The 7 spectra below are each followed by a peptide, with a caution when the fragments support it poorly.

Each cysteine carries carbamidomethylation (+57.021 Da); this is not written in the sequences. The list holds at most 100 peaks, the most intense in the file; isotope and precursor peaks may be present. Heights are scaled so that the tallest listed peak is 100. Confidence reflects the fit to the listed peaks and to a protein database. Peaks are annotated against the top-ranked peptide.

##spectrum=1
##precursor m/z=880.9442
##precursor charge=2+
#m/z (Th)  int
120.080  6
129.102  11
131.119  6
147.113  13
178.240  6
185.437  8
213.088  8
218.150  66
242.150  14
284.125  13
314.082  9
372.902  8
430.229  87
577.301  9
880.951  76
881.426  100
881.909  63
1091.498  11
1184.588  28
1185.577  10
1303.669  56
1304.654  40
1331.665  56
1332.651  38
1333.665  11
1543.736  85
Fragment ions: 147.113 (y1), 218.150 (y2), 430.229 (y4), 577.301 (y5), 242.150 (b2), 1184.588 (b11), 1331.665 (b12), 1543.736 (b14), 129.102 (y1-H2O), 1303.669 (a12), 213.088 (internal PD), 284.125 (internal PDA), 120.080 (immonium F)
Possible peptides:
1. LQEEADRLGTAFPDAK [90%]
PTMs: none; Elemental formula: C76H121N21O27; Mass error: -0.1 ppm; Cleavages seen: 5 of 15; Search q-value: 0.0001; Order taken from the database: L1-Q2, E3-A11, P13-D14

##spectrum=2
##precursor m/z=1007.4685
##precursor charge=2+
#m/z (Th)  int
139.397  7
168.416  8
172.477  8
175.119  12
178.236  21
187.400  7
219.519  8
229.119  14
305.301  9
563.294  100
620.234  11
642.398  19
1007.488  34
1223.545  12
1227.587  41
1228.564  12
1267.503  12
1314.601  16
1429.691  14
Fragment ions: 175.119 (y1), 563.294 (y4), 1227.587 (y10), 1314.601 (y11), 229.119 (b2), 1223.545 (b11)
Possible peptides:
1. EVVWADSPHDSLDPYQR [90%]
PTMs: none; Elemental formula: C89H128N24O30; Mass error: -0.2 ppm; Cleavages seen: 6 of 16; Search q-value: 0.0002; Order taken from the database: E1-V2, V3-D6, P8-S11, L12-D13, P14-Q16

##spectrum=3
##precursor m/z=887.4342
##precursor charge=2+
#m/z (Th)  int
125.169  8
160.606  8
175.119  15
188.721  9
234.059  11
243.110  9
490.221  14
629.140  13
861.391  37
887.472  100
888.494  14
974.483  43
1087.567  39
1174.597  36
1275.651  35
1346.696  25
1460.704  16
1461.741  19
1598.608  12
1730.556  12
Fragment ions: 175.119 (y1), 490.221 (y4), 861.391 (y7), 974.483 (y8), 1087.567 (y9), 1174.597 (y10), 1275.651 (y11), 1346.696 (y12), 1460.704 (y13), 243.110 (internal NQ)
Possible peptides:
1. ANQNATSLLEELDAER [99%]
PTMs: none; Elemental formula: C72H120N22O30; Mass error: -0.1 ppm; Cleavages seen: 9 of 15; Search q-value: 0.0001; Order taken from the database: A1-Q3, E10-L12, D13-E15

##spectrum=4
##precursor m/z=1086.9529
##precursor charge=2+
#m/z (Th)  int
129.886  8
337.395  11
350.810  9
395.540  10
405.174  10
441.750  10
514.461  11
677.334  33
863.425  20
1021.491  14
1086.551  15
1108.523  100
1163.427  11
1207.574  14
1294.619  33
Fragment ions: 677.334 (y6), 863.425 (y7), 1021.491 (y9), 1108.523 (y10), 1207.574 (y11), 1294.619 (y12)
Possible peptides:
1. ESSTDEDDSVSSAWTGLACR [90%]
PTMs: only the fixed ones; Elemental formula: C86H133N25O39S; Mass error: -0.0 ppm; Cleavages seen: 6 of 19; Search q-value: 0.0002; Order taken from the database: E1-D8, S12-A13, T15-R20

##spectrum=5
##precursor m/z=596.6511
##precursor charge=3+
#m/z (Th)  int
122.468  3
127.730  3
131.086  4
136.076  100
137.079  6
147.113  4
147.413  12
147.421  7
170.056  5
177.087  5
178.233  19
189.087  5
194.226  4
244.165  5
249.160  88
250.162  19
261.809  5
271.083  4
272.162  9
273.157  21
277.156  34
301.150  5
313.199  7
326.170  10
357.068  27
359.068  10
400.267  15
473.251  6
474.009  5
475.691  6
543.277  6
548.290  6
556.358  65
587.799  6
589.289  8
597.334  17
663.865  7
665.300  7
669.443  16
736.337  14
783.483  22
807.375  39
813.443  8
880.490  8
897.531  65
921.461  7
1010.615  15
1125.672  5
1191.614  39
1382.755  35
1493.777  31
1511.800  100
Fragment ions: 147.113 (y1), 244.165 (y2), 400.267 (y3), 556.358 (y5), 669.443 (y6), 783.483 (y7), 897.531 (y8), 1010.615 (y9), 1382.755 (y13), 1511.800 (y14), 277.156 (b2), 1493.777 (y14-H2O), 249.160 (a2), 313.199 (internal GVR), 136.076 (immonium Y), 137.079 (immonium Y 13C), 250.162 (a2 13C)
Possible peptides:
1. YLEGNSNINNLGVRPK [99%]
PTMs: none; Elemental formula: C77H126N24O25; Mass error: -0.6 ppm; Cleavages seen: 10 of 15; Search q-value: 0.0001; Order taken from the database: Y1-L2, G4-N7, G12-V13

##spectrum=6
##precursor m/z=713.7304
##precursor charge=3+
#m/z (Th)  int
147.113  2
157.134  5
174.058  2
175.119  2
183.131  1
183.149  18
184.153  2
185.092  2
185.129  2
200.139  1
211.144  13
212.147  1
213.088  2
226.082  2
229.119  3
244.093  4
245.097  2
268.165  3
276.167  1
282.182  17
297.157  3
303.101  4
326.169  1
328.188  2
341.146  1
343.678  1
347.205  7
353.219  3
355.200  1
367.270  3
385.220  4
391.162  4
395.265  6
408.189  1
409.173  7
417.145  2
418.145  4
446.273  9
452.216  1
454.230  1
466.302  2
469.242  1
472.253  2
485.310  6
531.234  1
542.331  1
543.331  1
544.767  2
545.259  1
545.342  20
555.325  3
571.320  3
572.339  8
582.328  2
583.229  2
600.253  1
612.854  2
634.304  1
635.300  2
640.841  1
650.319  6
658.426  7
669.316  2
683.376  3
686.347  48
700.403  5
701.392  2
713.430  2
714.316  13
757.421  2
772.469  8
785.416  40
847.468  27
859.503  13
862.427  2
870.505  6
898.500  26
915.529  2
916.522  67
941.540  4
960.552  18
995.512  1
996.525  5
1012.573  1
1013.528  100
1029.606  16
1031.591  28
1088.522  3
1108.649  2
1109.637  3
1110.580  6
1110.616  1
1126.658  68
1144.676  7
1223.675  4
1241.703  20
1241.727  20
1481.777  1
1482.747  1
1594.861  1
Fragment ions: 175.119 (y1), 276.167 (y2), 347.205 (y3), 446.273 (y4), 545.342 (y5), 658.426 (y6), 772.469 (y7), 859.503 (y8), 916.522 (y9), 1029.606 (y10), 1126.658 (y11), 385.220 (b3), 472.253 (b4), 571.320 (b5), 686.347 (b6), 343.678 (b6^2), 785.416 (b7), 898.500 (b8), 1013.528 (b9), 1110.580 (b10), 1223.675 (b11), 640.841 (b12^2), 847.468 (b16^2), 1012.573 (y10-NH3), 1108.649 (y11-H2O), 1109.637 (y11-NH3), 555.325 (y11-NH3^2), 669.316 (b6-NH3), 995.512 (b9-H2O), 757.421 (a7), 870.505 (a8), 183.149 (internal PL-CO), 185.092 (internal DP-CO), 211.144 (internal PL), 213.088 (internal DP), 229.119 (internal ID), 268.165 (internal PLG), 326.169 (internal LDP), 328.188 (internal DVL), 355.200 (internal PLGS), 469.242 (internal PLGSN), 582.328 (internal PLGSNI), 184.153 (internal PL-CO 13C), 212.147 (internal PL 13C)
Possible peptides:
1. RIDSVDVLDPLGSNIVVATR [99%]
PTMs: none; Elemental formula: C92H159N27O31; Mass error: -0.1 ppm; Cleavages seen: 17 of 19; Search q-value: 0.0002; Order taken from the database: R1-D3

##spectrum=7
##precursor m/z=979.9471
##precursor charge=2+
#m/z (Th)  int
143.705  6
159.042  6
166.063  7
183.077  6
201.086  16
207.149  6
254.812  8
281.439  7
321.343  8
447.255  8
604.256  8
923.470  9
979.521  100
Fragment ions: 447.255 (y4), 923.470 (y8), 201.086 (b2), 183.077 (b2-H2O)
Possible peptides:
1. EALFDSEDELFSENVSK [60%]

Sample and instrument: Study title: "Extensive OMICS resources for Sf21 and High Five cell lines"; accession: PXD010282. Species listed for the study: Spodoptera frugiperda and Trichoplusia ni. The protease used was trypsin. These are deconvoluted peaks, so an ion of higher charge, the precursor included, can appear at its 1+ m/z.